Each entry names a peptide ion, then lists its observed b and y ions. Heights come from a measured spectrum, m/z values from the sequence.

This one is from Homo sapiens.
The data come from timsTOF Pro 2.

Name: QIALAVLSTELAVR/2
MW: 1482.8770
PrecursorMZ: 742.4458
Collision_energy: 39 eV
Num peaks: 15
242.15 53 b2
313.19 80 b3
345.22 26 y3
426.27 19 b4
458.31 33 y4
497.31 59 b5
587.35 64 y5
596.38 34 b6
688.40 16 y6
775.43 79 y7
888.51 79 y8
987.58 52 y9
1058.62 100 y10
1171.70 9 y11
1242.74 49 y12

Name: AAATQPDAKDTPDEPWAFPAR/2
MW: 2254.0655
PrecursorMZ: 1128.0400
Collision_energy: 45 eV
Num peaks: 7
443.22 17 b5
490.28 75 y4
854.44 31 b9
973.49 100 y8
1185.57 55 y10
1282.59 29 b13
1286.62 80 y11

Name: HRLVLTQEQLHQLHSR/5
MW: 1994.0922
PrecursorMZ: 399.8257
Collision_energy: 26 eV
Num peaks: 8
204.13 100 b3(2+)
294.17 94 b2
360.73 36 b6(2+)
389.21 83 y6(2+)
399.21 70 y3
506.32 73 b4
619.40 17 b5
640.35 49 y5

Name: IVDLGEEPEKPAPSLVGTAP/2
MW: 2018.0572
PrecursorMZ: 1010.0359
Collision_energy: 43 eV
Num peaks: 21
328.19 31 b3
345.18 77 y4
441.27 65 b4
444.25 28 y5
498.29 81 b5
557.33 100 y6
627.33 34 b6
741.41 31 y8
756.38 76 b7
909.50 95 y10
982.47 15 b9
1037.60 15 y11
1110.57 31 b10
1207.62 68 b11
1263.69 51 y13
1278.66 28 b12
1392.74 15 y14
1462.74 30 b14
1575.83 20 b15
1578.80 30 y16
1674.89 14 b16

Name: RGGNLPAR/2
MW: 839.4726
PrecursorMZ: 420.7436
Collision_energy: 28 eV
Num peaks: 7
343.21 69 y3
385.19 97 b4
498.28 90 b5
595.33 34 b6
627.36 84 y6
666.37 69 b7
684.38 100 y7

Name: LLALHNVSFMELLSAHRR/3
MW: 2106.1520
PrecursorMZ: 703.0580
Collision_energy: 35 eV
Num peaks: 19
227.18 39 b2
298.21 70 b3
370.22 40 y6(2+)
468.28 20 y3
539.32 40 y4
548.36 10 b5
556.80 41 y9(2+)
628.33 100 b11(2+)
630.34 23 y10(2+)
662.40 23 b6
673.85 67 y11(2+)
723.39 42 y12(2+)
780.41 30 y13(2+)
848.94 59 y14(2+)
905.48 34 y15(2+)
941.00 56 y16(2+)
1112.60 10 y9
1255.65 22 b11
1368.73 36 b12

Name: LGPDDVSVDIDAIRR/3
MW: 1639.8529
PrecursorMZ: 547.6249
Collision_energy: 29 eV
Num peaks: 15
315.69 59 y5(2+)
372.23 80 y6(2+)
429.74 94 y7(2+)
479.28 46 y8(2+)
515.34 55 y4
522.79 100 y9(2+)
572.33 83 y10(2+)
629.84 93 y11(2+)
630.37 16 y5
687.35 29 y12(2+)
735.88 90 y13(2+)
743.45 38 y6
764.39 93 y14(2+)
957.55 51 y8
1044.58 48 y9

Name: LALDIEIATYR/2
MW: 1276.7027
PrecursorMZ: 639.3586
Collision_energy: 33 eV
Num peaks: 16
185.13 20 b2
298.21 10 b3
338.18 11 y2
413.24 55 b4
439.23 27 y3
510.27 45 y4
526.32 7 b5
623.35 69 y5
655.37 21 b6
752.39 100 y6
768.45 3 b7
865.48 42 y7
980.50 41 y8
1093.59 39 y9
1103.60 2 b10
1164.63 18 y10

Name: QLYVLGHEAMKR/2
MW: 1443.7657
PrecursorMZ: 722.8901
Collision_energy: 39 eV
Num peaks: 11
242.15 75 b2
405.21 100 b3
504.28 92 b4
505.29 35 y4
634.33 56 y5
771.39 24 y6
828.41 91 y7
940.49 13 b8
941.50 10 y8
1040.57 11 y9
1203.63 51 y10